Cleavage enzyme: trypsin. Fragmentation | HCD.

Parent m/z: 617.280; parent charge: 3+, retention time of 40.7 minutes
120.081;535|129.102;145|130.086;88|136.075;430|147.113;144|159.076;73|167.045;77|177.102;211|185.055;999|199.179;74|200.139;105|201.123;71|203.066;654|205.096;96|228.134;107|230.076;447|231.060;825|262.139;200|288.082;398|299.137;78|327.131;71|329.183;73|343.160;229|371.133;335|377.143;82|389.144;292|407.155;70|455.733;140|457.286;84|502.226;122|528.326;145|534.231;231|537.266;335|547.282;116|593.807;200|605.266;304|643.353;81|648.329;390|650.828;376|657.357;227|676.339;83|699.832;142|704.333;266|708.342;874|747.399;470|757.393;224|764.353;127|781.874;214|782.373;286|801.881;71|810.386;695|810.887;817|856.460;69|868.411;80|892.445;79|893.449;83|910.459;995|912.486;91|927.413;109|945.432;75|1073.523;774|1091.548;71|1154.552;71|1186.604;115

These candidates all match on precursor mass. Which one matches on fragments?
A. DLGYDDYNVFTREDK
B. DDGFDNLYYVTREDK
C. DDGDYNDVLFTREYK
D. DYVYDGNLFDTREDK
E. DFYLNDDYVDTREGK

Answer: B
Matched b and y ions: 4 for A, 17 for B, 5 for C, 4 for D and 1 for E.

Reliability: 99%
Marked peaks:
ion	m/z
imm(F)	120.081
y1-H2O	129.102
y1-NH3	130.086
imm(Y)	136.075
y1	147.113
int. GF-CO	177.102
int. NL-CO	200.139
int. VT	201.123
a2	203.066
int. GF	205.096
int. NL	228.134
int. DN	230.076
b2	231.060
y2	262.139
b3	288.082
int. YY-CO	299.137
int. YY	327.131
int. DNL	343.160
int. FDN	377.143
y7^2	455.733
int. TRED	502.226
y8^2	537.266
y4	547.282
y9^2	593.807
y5	648.329
y10^2	650.828
y11-NH3^2	699.832
y11^2	708.342
y6	747.399
y12^2	781.874
y12^2 isotope	782.373
y13^2	810.386
y13^2 isotope	810.887
y7-H2O	892.445
y7-H2O isotope	893.449
y7	910.459
y8	1073.523
y9	1186.604